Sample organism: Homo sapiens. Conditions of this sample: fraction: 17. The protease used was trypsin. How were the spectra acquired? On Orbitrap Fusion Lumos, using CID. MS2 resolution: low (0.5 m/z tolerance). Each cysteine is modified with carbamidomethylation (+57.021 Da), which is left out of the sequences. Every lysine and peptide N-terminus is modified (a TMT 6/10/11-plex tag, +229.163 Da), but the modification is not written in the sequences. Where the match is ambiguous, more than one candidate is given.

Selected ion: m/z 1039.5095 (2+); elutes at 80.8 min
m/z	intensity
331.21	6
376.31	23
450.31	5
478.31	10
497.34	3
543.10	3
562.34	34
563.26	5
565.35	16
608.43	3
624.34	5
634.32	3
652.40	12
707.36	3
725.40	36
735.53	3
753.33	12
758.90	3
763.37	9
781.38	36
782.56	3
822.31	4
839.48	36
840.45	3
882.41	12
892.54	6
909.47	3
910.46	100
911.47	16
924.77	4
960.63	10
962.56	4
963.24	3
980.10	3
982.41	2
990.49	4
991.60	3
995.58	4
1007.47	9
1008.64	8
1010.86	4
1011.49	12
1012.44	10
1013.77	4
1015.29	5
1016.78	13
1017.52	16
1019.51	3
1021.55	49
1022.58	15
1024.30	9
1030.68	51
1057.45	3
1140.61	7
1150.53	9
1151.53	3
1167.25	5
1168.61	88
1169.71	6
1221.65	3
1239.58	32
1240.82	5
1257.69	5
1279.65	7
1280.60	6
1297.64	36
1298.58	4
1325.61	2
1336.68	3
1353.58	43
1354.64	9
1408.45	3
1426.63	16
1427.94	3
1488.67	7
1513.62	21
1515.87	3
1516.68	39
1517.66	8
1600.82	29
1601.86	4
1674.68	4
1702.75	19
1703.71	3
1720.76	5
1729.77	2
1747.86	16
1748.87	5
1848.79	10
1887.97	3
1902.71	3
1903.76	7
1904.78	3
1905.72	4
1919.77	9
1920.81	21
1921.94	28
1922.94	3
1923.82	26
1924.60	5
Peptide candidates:
1) TFSSEEEEANYWK | 0.99
Elemental formula: C88[13C]8H138N18[15N]2O31; Monoisotopic mass: 2077.0046 Da; Error: -0.1 ppm; Backbone bonds with an ion: 10 of 12; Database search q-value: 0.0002; Protein match: Nuclear distribution protein nudE homolog 1 (NDE1, Q9NXR1); Position in protein: 7-19
Peak labels:
910.46 → b6 or y5
1168.61 → y7
1030.68 → prec-H2O++
1021.55 → b7-H2O or y6-H2O
1353.58 → b10
1516.68 → b11
781.38 → b5
839.48 → y4
1297.64 → y8
725.40 → y3
562.34 → y2
1239.58 → b9
1600.82 → y11
376.31 → y1
1513.62 → y10
1702.75 → b12
565.35 → b3
1747.86 → y12
1426.63 → y9
1011.49 → a7
652.40 → b4
753.33 → a5
882.41 → a6
478.31 → b2
1150.53 → b8-H2O
763.37 → b5-H2O
1354.64 → b10 iso1
1517.66 → b11 iso1
1279.65 → y8-H2O
1488.67 → a11
1140.61 → a8
331.21 → b1
1169.71 → y7 iso1
1748.87 → y12 iso1
624.34 → a4
450.31 → a2
563.26 → y2 iso1
1298.58 → y8 iso1
1601.86 → y11 iso1
634.32 → b4-H2O
707.36 → y3-H2O
1703.71 → b12 iso1
1221.65 → b9-H2O
840.45 → y4 iso1
782.56 → b5 iso1
1336.68 → b10-NH3
1325.61 → a10
1729.77 → y12-H2O